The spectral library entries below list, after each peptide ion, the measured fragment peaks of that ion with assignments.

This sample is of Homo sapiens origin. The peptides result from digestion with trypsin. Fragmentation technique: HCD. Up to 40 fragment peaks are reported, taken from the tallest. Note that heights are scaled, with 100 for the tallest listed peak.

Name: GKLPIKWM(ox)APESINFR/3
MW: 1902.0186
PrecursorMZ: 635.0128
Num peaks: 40
102.055 7 imm. E
110.072 7
120.081 12 imm. F
129.102 86
133.086 10
136.076 11
169.098 7 b_2-NH3
175.119 12 y_1
183.149 10 LP-CO internal
186.124 50 b_2
197.164 7
199.181 10
209.946 8
211.144 9 LP internal
270.182 10
281.198 32 b_3-H2O
299.208 37 b_3
339.239 10 KLP internal
431.724 13 y_7²⁺
514.309 6
623.333 8
629.319 6
670.896 10
672.354 6 PIKWM(ox) internal
697.848 23 y_11²⁺
743.392 9 PIKWM(ox)A internal
754.395 6 y_12²⁺
765.396 7 y_6
770.917 15 y_13-CH4SO²⁺
793.404 8
802.917 100 y_13²⁺
813.082 12
827.461 7 y_14-CH4SO²⁺
859.460 30 y_14²⁺
862.443 35 y_7
933.480 18 y_8
984.561 6
1080.521 8 y_9
1202.598 6 y_10-CH4SO
1266.595 15 y_10
Est. probability: 99%